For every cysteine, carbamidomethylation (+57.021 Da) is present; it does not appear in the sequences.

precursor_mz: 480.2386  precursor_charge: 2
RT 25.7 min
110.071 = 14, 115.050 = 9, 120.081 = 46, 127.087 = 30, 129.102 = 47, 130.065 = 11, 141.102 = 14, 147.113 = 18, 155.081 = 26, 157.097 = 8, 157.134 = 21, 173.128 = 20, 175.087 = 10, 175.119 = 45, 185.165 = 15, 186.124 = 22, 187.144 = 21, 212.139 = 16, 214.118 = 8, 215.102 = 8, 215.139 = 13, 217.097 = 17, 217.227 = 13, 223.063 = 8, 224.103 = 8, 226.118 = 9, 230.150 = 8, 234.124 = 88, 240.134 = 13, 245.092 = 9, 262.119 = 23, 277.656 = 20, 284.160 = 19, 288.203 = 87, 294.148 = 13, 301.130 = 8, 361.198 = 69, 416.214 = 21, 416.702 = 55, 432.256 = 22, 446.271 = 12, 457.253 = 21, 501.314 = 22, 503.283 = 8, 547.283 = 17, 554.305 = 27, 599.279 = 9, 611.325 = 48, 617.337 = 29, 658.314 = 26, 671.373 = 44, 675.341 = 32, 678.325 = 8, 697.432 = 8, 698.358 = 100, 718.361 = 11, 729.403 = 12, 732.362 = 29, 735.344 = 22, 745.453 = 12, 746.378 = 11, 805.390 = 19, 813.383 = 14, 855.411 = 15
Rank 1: NFSGPPGAGR - 0.99
Matched intensity: 29%
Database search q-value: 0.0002
Protein: RNA-binding protein VTS1 (A0A0F7STQ6)
Residues the ladder does not order: N1-F2, P6-G9
Fragment annotation: immonium F 120.081, y1+ 175.119, internal PGA 226.118, a2+ 234.124, b2-NH3+ 245.092, b2+ 262.119, y6++ 277.656, y5+ 457.253, y6+ 554.305, y7+ 611.325, y8+ 698.358

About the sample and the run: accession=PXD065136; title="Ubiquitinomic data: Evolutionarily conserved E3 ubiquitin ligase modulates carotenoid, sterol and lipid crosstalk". The sample is from Phaffia rhodozyma. Recorded for this sample: strain: CBS 6938; genotype: wild type; material: cells; time: 12 h culture; extract: K-ε-GG ubiquitin remnant peptide enrichment. Enzyme used for proteolysis: trypsin. How were the spectra acquired? On Q Exactive HF-X, using HCD.